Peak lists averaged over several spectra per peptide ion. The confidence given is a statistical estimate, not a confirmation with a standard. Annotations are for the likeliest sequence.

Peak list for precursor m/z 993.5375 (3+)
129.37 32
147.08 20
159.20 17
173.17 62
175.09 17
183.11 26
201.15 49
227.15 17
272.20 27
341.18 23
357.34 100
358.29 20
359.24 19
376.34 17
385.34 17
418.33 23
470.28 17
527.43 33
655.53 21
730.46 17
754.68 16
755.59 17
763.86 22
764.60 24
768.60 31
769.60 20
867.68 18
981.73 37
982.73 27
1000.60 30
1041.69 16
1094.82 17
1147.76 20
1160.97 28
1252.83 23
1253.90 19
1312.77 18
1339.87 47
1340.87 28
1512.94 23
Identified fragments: [(357.34, "y3"), (173.17, "a2"), (201.15, "b2"), (1339.87, "y13"), (981.73, "y9"), (527.43, "y5"), (768.60, "y7"), (1340.87, "y13 M+1"), (272.20, "b3"), (982.73, "y9 M+1"), (183.11, "b2-H2O"), (1252.83, "y12"), (341.18, "b4-H2O"), (763.86, "b14²⁺"), (655.53, "y6"), (147.08, "y1"), (769.60, "y7 M+1"), (358.29, "y3 M+1"), (1253.90, "y12 M+1"), (867.68, "y8"), (755.59, "b8-H2O or b14-NH3²⁺"), (1094.82, "y10"), (470.28, "y4"), (1041.69, "b10")]
Peptide call: SLASLTSLHMQDNQLSGTLNVLQGLPLK
How sure: firm
Molecular formula: C129H220N36O42S | Monoisotopic mass: 2977.5907 Da | Explained intensity: 68% | Backbone bonds with an ion: 15 of 27 | Stretches of unproven order: S1-L2, S4-M10, Q11-Q14, G17-T18, P26-L27

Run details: The sample was sourced from Zea mays. The peptide ions were fragmented by HCD. Low-resolution MS/MS; allow 0.5 m/z on fragment masses.